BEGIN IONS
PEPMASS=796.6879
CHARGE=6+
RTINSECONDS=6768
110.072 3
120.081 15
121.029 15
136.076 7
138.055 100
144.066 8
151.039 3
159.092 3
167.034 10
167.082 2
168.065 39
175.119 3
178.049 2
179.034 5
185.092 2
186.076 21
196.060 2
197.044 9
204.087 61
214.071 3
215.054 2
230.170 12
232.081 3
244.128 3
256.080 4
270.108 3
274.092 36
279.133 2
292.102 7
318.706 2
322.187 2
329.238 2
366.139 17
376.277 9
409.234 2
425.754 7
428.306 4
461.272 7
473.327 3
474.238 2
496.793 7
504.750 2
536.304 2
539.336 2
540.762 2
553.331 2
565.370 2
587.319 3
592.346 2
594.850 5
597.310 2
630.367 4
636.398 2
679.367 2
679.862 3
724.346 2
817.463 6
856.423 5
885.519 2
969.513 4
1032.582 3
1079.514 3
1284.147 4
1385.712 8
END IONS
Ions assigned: nothing assigned
Best match: not identified

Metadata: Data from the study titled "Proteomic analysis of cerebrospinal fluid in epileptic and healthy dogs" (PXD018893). Sample from Canis lupus familiaris. Conditions of this sample: material: cerebrospinal fluid. Cleavage enzyme: trypsin. Analysis was carried out on Q Exactive Plus.